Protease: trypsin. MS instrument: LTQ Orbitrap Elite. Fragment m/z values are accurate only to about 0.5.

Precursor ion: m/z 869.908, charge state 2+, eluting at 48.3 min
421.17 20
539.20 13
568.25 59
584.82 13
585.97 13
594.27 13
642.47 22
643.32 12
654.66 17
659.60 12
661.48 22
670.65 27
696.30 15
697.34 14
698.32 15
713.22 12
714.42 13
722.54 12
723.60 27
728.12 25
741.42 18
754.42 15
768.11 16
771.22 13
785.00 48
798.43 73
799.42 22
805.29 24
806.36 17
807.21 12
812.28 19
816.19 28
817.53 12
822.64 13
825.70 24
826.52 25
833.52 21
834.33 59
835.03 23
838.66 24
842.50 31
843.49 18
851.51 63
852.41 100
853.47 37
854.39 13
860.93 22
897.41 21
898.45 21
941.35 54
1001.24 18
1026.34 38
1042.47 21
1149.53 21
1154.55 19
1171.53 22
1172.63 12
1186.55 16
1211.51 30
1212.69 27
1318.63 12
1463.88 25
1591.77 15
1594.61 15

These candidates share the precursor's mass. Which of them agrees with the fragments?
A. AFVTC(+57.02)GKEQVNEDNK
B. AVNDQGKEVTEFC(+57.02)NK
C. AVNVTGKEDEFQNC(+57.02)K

Choice B, AVNDQGKEVTEFC(+57.02)NK.

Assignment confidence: confident, 99%
Marked peaks:
- 421.17: y3
- 568.25: y4
- 696.30: b7-NH3
- 713.22: b7
- 728.12: y12++
- 785.00: y13++
- 798.43: y6
- 799.42: y6 M+1
- 834.33: y14++
- 842.50: b8
- 843.49: b8 M+1
- 860.93: p-H2O++
- 897.41: y7
- 941.35: b9
- 1026.34: y8
- 1042.47: b10
- 1154.55: y9
- 1171.53: b11
- 1172.63: b11 M+1
- 1211.51: y10
- 1212.69: y10 M+1
- 1318.63: b12